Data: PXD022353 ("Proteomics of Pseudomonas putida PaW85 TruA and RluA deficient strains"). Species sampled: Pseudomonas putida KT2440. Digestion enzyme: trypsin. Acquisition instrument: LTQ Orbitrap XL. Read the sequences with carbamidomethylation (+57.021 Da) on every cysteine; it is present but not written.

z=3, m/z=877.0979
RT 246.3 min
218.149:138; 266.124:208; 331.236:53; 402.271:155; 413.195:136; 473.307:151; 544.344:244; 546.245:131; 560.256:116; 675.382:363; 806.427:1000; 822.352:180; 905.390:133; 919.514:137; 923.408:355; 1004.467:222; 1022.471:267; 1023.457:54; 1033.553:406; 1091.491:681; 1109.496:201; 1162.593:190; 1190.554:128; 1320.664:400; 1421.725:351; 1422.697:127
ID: GAHFFFDTVSVTGTENIMMAAALAK (confidence 0.99)
Modified residues: none | Chemical formula: C118H181N29O35S2 | Monoisotopic mass: 2628.2716 Da | Precursor error: +0.1 ppm | Cleavages seen: 19 of 24 | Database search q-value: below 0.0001 | Organism: Pseudomonas putida | Order not fixed by the main ion series: G1-H3, F6-D7, G13-T14, A24-K25
Peak assignments: y2+ 218.149; y3+ 331.236; y4+ 402.271; y5+ 473.307; y6+ 544.344; y7+ 675.382; y8+ 806.427; y9+ 919.514; y10+ 1033.553; y11+ 1162.593; y13+ 1320.664; y14+ 1421.725; b3+ 266.124; b4+ 413.195; b5+ 560.256; b7+ 822.352; b8+ 923.408; b9+ 1022.471; b10+ 1109.496; b8-H2O+ 905.390; b9-H2O+ 1004.467; b10-H2O+ 1091.491; b10-H2O++ 546.245; b11-H2O+ 1190.554